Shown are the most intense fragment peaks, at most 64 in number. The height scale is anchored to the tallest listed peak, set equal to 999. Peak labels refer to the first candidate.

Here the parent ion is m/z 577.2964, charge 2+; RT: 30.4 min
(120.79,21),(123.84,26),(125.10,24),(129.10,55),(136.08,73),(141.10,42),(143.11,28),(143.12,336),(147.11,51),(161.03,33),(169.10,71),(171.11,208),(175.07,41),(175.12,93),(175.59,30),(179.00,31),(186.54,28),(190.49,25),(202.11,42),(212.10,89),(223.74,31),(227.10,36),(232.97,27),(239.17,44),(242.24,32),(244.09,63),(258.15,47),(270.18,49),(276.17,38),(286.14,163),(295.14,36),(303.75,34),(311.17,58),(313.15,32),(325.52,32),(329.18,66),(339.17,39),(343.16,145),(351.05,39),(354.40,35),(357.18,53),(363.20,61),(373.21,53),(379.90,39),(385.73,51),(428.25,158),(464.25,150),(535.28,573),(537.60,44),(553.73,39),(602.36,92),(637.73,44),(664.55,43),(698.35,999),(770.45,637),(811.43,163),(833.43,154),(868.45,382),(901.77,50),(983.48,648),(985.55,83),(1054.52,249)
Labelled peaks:
y1 +R	175.12
y2 +T	276.17
y3 +S	363.20
y4 +T	464.25
y5 +A	535.28
y6 +Y	698.35
y7 +L	811.43
y8 +G	868.45
y9 +D	983.48
y10 +A	1054.52
b2 +VA	171.11
b3 +D	286.14
b4 +G	343.16
a2	143.12
a3	258.15
internal ADG	244.09
internal ADGL	357.18
imm Y	136.08
Assignment: VADGLYATSTR, probability 0.99
Modified residues: none
Mass error: +0.6 ppm
Share of listed intensity explained: 62%
Bond coverage: 10 of 10
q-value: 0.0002
Protein: Outer membrane protein assembly factor BamC (THSYN_24400, A0A2K8UHA3)
Residues: 145-155
Taxon: Candidatus Thiodictyon
Precursor neutral mass: 1152.578 Da
Residues whose order the peaks leave open: none

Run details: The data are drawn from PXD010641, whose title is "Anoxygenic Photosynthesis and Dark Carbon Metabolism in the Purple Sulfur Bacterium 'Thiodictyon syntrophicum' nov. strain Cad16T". Derived from Candidatus Thiodictyon syntrophicum str. Cad16. Sample details: strain: Cad16T; genome: GCA_002813775.1; material: cells from in situ dialysis bag culture; medium: autotrophic Pfennig's medium II; setting: Lake Cadagno chemocline, in situ. Peptides were produced with trypsin as the protease. Instrument used: Q Exactive. Fragmentation used: HCD.